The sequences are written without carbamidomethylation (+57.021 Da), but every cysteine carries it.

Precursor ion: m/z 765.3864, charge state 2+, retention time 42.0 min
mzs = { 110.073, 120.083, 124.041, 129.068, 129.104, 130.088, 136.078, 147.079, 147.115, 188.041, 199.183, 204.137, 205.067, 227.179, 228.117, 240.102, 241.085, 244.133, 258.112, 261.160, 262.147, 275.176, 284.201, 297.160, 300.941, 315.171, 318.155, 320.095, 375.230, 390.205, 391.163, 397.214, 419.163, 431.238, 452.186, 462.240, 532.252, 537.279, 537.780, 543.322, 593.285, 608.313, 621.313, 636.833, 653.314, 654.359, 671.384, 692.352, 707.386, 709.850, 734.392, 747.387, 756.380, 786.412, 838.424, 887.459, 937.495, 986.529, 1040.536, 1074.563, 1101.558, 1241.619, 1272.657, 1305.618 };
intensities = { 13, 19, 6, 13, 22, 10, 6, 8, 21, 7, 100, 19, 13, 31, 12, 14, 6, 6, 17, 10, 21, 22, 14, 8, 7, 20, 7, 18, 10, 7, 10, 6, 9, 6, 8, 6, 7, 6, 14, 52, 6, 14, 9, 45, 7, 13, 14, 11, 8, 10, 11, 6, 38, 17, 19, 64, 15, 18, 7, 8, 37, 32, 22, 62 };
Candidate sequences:
1. EQPTHVMVAFDAGK | 0.99
Mods: none; Share of listed intensity explained: 33%; Cleavages seen: 11 of 13; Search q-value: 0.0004; Protein: DNA polymerase I (polA, A0A1D2LXK9); Position in protein: 50-63; Taxon: Brochothrix thermosphacta; Stretches of unproven order: E1-Q2, P3-T4
Fragment annotation:
110.073  Imm-H
120.083  Imm-F
129.104  y1-H2O
130.088  y1-NH3
147.115  y1
204.137  y2
240.102  b2-H2O
241.085  b2-NH3
258.112  b2
275.176  y3
390.205  y4
537.279  y5
537.780  y10^2+
608.313  y6
636.833  y12^2+
692.352  y13-NH3^2+
707.386  y7
756.380  precursor-H2O^2+
838.424  y8
937.495  y9
1074.563  y10
1272.657  y12

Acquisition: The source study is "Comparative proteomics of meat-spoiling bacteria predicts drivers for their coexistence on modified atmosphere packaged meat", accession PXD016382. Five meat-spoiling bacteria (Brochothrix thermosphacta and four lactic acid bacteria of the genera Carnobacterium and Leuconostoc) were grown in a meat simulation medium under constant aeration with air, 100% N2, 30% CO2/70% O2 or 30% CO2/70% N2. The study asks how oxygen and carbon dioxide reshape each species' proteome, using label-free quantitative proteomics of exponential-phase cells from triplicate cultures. Sample conditions: material: bacterial cells; medium: meat simulation medium; time: exponential growth phase. Digestion of the proteins employed trypsin. Peptides were fragmented with HCD and the spectra were recorded on Q Exactive HF-X.